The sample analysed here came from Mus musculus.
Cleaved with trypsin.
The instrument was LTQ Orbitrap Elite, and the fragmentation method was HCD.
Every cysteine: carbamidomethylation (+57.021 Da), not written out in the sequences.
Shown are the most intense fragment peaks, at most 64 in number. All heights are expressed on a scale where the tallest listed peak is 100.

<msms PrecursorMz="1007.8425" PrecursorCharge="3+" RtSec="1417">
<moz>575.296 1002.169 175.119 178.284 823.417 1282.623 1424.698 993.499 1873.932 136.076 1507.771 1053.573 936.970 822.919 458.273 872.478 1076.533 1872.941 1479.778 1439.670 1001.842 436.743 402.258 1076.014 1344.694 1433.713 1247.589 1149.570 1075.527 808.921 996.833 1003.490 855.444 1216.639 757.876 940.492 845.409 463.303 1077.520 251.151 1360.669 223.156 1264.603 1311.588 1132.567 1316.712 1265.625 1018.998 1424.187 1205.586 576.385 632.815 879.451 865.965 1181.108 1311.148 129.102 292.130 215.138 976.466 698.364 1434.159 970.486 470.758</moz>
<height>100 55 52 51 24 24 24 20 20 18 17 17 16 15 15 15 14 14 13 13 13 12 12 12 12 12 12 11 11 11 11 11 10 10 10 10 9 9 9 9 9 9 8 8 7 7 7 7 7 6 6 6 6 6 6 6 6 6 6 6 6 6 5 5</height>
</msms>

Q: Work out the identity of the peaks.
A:
y1	175.12
y3	402.26
y7	872.48
y7^2+	436.74
y9	1149.57
y9^2+	575.30
y10	1264.60
y10^2+	632.82
y12^2+	757.88
y20^2+	1282.62
y21^2+	1360.67
b2	215.14
b4	458.27
b8	940.49
b8^2+	470.76
b9	1053.57
b10	1216.64
b11	1344.69
b12	1507.77
b13^2+	822.92
b14^2+	879.45
b15	1872.94
b15^2+	936.97
b17^2+	1075.53
b23^2+	1424.19
y7-17	855.44
y9-17	1132.57
y10-17	1247.59
y15-17^2+	976.47
a11	1316.71
a12	1479.78
parent-18^3+	1001.84
parent-17^3+	1002.17
internal-HI-28	223.16
internal-HI	251.15
internal-YQ	292.13
internal-PLMEAR	698.36
immonium Y	136.08
b13^2+ 13C	823.42
b15 13C	1873.93

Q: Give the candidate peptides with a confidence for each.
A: LTSRPQWALYQYHIDYNPLMEARR
Confidence: 0.99

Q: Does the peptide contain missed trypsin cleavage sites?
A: Cleavage did not occur after R23; the total is 1.

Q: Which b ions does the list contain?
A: b2, b4, b8, b9, b10, b11, b12, b13, b14, b15, b17 and b23.

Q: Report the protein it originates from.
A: Piwi-like protein 1 (Piwil1, Q9JMB7), residues 122 to 145.

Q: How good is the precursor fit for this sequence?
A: That is an error of -0.7 ppm, since the calculated m/z is 1007.8433.